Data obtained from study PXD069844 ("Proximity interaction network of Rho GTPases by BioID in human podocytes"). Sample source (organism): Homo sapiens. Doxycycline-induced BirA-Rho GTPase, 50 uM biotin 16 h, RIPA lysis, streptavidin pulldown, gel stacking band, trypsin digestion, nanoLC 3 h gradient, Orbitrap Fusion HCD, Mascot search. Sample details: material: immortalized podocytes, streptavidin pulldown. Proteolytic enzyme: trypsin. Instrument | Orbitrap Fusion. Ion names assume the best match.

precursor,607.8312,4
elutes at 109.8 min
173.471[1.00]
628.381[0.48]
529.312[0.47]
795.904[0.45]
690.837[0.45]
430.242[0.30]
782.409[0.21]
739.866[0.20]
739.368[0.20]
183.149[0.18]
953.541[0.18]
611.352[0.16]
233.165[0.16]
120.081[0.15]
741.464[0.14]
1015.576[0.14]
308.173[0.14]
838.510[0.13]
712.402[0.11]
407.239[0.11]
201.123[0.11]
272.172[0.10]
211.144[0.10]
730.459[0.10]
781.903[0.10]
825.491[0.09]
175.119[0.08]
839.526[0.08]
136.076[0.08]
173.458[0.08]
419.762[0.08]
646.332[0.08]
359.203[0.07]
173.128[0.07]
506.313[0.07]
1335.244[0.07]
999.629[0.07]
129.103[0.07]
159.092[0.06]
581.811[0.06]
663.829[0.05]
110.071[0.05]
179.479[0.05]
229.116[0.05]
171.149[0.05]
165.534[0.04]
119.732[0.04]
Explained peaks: y(1) +R = 175.12; y(2) +P = 272.17; y(3) +S = 359.20; y(4) +A = 430.24; y(5) +V = 529.31; y(6) +V = 628.38; y(7) +I = 741.46; y(8) +P = 838.51; y(8)^2 = 419.76; b(3) +GLH = 308.17; b(4) +V = 407.24; b(5) +V = 506.31; b(10)^2 = 581.81; b(12)^2 +C[Carboxymethyl]G = 690.84; b(13)^2 +P = 739.37; b(14)^2 +L = 795.90; y(6)-NH3 = 611.35; b(9)-H2O = 1015.58; internal PL-CO = 183.15; internal PL = 211.14; Imm-H = 110.07; b(13)^2 M+1 = 739.87
Putative peptide: GLHVVEIREEC[Carboxymethyl]GPLPIVVASPR, probability 99%
Modifications: carboxymethylation on C11
Chemical formula: C107H178N30O32S
Calculated mass: 2427.2944 Da
Cleavages seen: 14 of 21
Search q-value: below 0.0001
From protein: Small ribosomal subunit protein uS5m (MRPS5, P82675)
Organism: Homo sapiens
Measured neutral mass: 2427.296 Da
Order taken from the database: G1-H3, E6-E10, C11-G12